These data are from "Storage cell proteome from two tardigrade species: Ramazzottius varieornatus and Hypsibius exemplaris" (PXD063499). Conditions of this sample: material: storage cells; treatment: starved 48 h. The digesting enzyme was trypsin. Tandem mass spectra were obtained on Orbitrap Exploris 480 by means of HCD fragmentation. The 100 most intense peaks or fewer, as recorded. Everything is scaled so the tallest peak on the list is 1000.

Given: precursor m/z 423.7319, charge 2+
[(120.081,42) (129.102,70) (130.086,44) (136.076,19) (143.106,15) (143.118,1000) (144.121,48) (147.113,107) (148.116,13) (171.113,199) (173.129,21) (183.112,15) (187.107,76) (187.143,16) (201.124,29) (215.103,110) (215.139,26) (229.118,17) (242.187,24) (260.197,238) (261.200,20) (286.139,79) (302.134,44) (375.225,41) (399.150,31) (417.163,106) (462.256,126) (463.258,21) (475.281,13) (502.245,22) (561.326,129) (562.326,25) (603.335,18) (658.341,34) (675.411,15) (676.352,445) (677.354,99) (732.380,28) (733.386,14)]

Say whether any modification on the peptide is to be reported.
No, there is none to report.

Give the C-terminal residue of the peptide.
Residue: lysine (K).

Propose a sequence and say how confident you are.
1. GLDVSDIK (confidence 0.99)

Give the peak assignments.
y1-H2O: 129.10
y1-NH3: 130.09
a2: 143.12
a2+i: 144.12
y1: 147.11
y1+i: 148.12
b2: 171.11
internal-VS: 187.11
internal-LD-CO: 201.12
internal-DV: 215.10
internal-LD: 229.12
y2-H2O: 242.19
y2: 260.20
y2+i: 261.20
b3: 286.14
internal-DVS: 302.13
y3: 375.23
internal-DVSD: 417.16
y4: 462.26
y4+i: 463.26
y5: 561.33
y5+i: 562.33
y6-H2O: 658.34
y6: 676.35
y6+i: 677.35